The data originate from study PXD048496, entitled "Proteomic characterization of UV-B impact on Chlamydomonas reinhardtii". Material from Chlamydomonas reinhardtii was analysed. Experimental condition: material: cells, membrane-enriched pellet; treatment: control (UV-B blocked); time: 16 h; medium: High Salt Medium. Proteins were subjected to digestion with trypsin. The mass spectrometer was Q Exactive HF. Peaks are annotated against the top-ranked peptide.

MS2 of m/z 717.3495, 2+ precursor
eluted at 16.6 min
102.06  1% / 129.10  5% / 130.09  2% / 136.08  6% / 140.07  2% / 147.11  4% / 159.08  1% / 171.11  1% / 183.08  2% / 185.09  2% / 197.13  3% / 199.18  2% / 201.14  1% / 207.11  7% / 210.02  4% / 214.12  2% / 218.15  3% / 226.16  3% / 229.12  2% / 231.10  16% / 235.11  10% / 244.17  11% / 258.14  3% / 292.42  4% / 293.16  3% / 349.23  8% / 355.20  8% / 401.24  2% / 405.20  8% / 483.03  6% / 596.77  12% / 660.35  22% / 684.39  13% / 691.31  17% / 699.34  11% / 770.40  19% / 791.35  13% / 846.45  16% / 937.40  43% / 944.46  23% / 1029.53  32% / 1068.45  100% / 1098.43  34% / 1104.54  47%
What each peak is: 147.11 y1 +K | 244.17 y2 +P | 660.35 y6 | 846.45 y8 +SV | 1104.54 y10 +EE | 231.10 b2 +TE | 129.10 y1-H2O | 130.09 y1-NH3 | 226.16 y2-H2O | 355.20 y3-H2O | 102.06 imm E
Peptide call: TEVEESVTSVEPK
Est. probability: 90%
Chemical formula: C60H100N14O26
Error: -6.2 ppm
Backbone bonds with an ion: 6 of 12
Neutral mass: 1432.684 Da
Order not fixed by the main ion series: T1-E2, S6-V7, T8-E11